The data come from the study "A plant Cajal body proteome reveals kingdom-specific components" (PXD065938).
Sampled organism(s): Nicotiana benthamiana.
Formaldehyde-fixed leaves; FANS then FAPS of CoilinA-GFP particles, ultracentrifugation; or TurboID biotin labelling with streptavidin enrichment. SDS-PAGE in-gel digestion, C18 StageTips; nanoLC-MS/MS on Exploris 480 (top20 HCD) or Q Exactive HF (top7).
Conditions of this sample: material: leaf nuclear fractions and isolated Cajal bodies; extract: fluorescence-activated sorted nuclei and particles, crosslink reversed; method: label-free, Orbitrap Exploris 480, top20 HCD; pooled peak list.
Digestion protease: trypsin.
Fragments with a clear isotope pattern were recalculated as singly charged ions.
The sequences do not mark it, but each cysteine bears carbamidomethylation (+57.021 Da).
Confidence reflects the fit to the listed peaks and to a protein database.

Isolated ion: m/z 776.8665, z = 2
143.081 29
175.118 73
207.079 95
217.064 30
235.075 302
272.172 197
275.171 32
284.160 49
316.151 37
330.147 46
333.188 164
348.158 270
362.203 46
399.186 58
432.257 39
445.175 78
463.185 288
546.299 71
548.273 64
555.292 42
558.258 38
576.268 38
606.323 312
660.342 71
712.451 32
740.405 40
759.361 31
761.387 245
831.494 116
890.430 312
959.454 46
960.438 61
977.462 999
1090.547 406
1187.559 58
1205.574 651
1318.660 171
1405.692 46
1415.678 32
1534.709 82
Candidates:
#1 M[Oxidation]SLDLSETNNVSAR [99%]
Molecular formula: C61H105N19O26S
Mass error: -0.9 ppm
Matched intensity: 83%
Backbone bonds with an ion: 12 of 13
Measured neutral mass: 1551.718 Da
Annotated peaks: {"y1": 175.118, "a2": 207.079, "b2-H2O": 217.064, "b2": 235.075, "b3-CH4SO": 284.160, "int(SLD)": 316.151, "b3-H2O": 330.147, "y3": 333.188, "b3": 348.158, "b4-CH4SO": 399.186, "y4": 432.257, "b4-H2O": 445.175, "b4": 463.185, "y5": 546.299, "a5": 548.273, "b5-H2O": 558.258, "b5": 576.268, "y6": 660.342, "y7": 761.387, "y8": 890.430, "y9-H2O": 959.454, "y9-NH3": 960.438, "y9": 977.462, "y10": 1090.547, "y11-H2O": 1187.559, "y11": 1205.574, "y12": 1318.660, "y13": 1405.692}